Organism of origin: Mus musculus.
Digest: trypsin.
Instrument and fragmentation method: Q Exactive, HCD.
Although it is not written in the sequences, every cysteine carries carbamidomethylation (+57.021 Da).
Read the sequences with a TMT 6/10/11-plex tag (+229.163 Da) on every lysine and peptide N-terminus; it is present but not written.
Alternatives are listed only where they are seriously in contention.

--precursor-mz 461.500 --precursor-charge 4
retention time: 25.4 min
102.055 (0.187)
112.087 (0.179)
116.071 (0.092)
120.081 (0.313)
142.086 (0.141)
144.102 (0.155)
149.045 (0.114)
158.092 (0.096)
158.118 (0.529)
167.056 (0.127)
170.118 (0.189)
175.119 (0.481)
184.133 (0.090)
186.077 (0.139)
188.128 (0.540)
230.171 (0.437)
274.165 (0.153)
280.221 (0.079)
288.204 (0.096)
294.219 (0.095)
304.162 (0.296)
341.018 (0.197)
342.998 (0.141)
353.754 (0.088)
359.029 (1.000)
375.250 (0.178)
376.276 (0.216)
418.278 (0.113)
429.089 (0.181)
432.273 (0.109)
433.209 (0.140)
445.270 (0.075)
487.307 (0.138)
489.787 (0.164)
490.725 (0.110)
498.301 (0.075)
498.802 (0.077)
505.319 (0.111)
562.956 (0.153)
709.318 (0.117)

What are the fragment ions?
175.119 = y1+ +R | 304.162 = y2+ +E | 433.209 = y3+ +E | 709.318 = y5+ +FE | 490.725 = y7++ +DR | 294.219 = b1++ +K | 432.273 = b3++ +FE | 489.787 = b4++ +D | 158.092 = y1-NH3+ | 102.055 = imm(E) | 112.087 = imm(R-NH3) | 120.081 = imm(F) | 230.171 = tag ion

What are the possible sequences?
KFEDRFEEER
Probability: 99%

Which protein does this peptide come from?
Protein FAM13A (Fam13a, Q8BGI4), residues 351 to 360.